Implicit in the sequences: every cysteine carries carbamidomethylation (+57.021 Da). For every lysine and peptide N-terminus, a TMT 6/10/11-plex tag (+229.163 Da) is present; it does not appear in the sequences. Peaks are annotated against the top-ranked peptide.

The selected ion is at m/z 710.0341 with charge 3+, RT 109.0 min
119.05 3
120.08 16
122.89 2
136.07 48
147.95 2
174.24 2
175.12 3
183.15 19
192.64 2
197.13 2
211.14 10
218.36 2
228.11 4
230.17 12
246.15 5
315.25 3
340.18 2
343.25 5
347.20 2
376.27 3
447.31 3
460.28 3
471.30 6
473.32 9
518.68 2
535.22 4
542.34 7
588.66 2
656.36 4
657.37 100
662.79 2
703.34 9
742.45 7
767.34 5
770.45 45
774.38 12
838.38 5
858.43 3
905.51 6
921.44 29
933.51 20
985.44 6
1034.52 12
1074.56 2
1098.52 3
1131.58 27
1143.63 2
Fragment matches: 657.37 b5, 136.07 imm Y, 770.45 b6, 921.44 y8-CH4SO, 1131.58 y10-CH4SO, 933.51 b7, 183.15 PL-CO internal, 120.08 imm F, 230.17 intact tag, 1034.52 y9-CH4SO, 774.38 y7-CH4SO, 211.14 PL internal, 703.34 y6-CH4SO, 542.34 b4, 742.45 a6, 471.30 b3, 985.44 y8, 905.51 a7, 767.34 y6, 343.25 b1, 838.38 y7, 246.15 y2, 175.12 y1, 460.28 y4, 315.25 a1, 1098.52 y9, 347.20 y3, 1143.63 b9
Candidate: LGAADLYPLFACM(ox)LTAR
Match probability: 99%
PTMs: oxidation on M13
Chemical formula: C93[13C]4H155N22[15N]O26S2
Precursor error: -12.0 ppm
Explained intensity: 88%
Bond coverage: 14 of 16
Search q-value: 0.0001
Taxon: Mus musculus
Residues the ladder does not order: G2-A3, C12-M13

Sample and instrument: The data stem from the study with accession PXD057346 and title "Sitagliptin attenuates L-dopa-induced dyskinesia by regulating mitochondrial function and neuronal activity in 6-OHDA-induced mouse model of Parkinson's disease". This sample is of Mus musculus origin. The sample: run type: fraction series; material: striatum; mixed conditions: vehicle + L-dopa and sitagliptin + L-dopa; fraction: fraction 01. Enzyme used for proteolysis: trypsin. MS/MS on Orbitrap Exploris 240, fragmentation by HCD.